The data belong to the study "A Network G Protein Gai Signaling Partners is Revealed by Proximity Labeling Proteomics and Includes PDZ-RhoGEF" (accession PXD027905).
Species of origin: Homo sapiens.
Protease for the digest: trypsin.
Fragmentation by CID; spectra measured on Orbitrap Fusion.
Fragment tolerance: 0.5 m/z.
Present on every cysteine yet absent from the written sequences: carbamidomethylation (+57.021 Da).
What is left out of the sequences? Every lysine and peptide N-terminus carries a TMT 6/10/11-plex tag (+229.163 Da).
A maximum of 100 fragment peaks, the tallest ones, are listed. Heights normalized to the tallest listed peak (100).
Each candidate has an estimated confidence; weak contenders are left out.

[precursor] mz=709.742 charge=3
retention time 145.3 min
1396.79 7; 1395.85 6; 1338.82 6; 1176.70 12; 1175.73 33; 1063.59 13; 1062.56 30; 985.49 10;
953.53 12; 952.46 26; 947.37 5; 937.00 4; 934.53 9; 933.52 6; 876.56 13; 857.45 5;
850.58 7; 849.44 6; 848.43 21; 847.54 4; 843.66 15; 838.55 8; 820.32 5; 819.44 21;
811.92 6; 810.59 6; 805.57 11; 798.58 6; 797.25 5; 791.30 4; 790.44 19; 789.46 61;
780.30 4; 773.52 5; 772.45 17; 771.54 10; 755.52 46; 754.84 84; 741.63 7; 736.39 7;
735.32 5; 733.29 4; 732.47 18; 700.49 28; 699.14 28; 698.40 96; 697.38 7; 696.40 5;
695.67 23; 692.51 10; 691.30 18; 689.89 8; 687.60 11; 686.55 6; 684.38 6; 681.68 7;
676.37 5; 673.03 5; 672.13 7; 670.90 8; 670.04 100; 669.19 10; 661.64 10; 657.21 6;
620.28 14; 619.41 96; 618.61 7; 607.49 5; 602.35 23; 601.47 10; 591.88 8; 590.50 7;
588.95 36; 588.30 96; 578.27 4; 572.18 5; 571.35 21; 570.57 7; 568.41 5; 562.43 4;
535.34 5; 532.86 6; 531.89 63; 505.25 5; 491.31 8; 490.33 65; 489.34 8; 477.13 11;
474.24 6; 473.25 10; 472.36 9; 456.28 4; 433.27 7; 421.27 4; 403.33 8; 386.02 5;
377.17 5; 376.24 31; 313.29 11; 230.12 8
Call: VSYLLQEIYGIENK
How sure: very strong, 99%
Runners-up: none in contention
Modifications: only the fixed ones; Chemical formula: C93[13C]8H161N19[15N]2O28; Theoretical neutral mass: 2126.2029 Da; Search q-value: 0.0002
Identified fragments:
| m/z | ion |
|---|---|
| 376.24 | y1 |
| 377.17 | y1 isotope |
| 472.36 | y2-H2O |
| 473.25 | y2-NH3 |
| 490.33 | y2 |
| 491.31 | y2 isotope |
| 531.89 | b7++ |
| 588.30 | b8++ |
| 602.35 | y3-NH3 |
| 619.41 | y3 |
| 620.28 | y3 isotope |
| 670.04 | b9++ |
| 698.40 | b10++ |
| 732.47 | y4 |
| 733.29 | y4 isotope |
| 754.84 | b11++ |
| 771.54 | y5-H2O |
| 772.45 | y5-NH3 |
| 773.52 | y5-NH3 isotope |
| 789.46 | y5 |
| 790.44 | y5 isotope |
| 805.57 | b5 |
| 819.44 | b12++ |
| 876.56 | b13++ |
| 933.52 | b6 |
| 934.53 | y6-H2O |
| 952.46 | y6 |
| 953.53 | y6 isotope |
| 1062.56 | b7 |
| 1063.59 | b7 isotope |
| 1175.73 | b8 |
| 1176.70 | b8 isotope |
| 1338.82 | b9 |
| 1395.85 | b10 |
| 1396.79 | b10 isotope |